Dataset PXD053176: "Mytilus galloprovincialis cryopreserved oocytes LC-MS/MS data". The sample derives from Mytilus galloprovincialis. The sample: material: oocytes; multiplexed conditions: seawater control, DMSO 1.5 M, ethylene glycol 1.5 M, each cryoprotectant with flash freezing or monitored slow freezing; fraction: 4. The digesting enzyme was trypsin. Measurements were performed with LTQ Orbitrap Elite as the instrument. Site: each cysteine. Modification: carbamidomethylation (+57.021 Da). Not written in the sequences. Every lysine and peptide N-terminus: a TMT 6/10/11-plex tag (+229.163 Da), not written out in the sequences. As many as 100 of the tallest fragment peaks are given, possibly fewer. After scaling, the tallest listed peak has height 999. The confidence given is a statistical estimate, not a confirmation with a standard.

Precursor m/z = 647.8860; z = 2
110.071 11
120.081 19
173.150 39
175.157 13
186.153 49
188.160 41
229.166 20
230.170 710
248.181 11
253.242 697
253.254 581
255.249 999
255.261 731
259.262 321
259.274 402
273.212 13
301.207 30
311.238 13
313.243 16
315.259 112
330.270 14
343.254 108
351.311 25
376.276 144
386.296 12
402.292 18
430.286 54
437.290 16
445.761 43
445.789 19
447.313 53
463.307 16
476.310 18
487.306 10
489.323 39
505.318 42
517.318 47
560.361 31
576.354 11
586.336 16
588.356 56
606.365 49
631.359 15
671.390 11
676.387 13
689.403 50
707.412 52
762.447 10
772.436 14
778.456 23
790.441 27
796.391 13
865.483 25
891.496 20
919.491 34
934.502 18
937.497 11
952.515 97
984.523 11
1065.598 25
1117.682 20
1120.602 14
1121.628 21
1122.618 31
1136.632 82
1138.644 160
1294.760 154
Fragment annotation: y1+ (376.28), y2+ (505.32), y3+ (606.37), y4+ (707.41), y5+ (778.46), y6+ (865.48), y7+ (952.52), b1+ (343.25), b2+ (430.29), b3+ (517.32), b4+ (588.36), b5+ (689.40), b7+ (919.49), y2-H2O+ (487.31), y7-H2O+ (934.50), b5-H2O+ (671.39), b6-H2O+ (772.44), a1+ (315.26), a2+ (402.29), a3+ (489.32), a4+ (560.36), a7+ (891.50), prec+ (1294.76), cleaved tag (230.17)
Proposed peptides:
1. ISSATTEK, probability 0.99
PTMs: only the fixed ones; Chemical formula: C50[13C]8H101N11[15N]2O19; Theoretical neutral mass: 1293.7546 Da; Error: +2.2 ppm; Explained intensity: 29%; Bonds covered: 7 of 7; Protein match: AarF domain-containing kinase (MGAL_10B003965, A0A8B6E1U6); Location: 462-469; Taxon: Mytilus galloprovincialis; Observed mass: 1293.757 Da; Cleavage: one end was not made by the enzyme; Residues the ladder does not order: none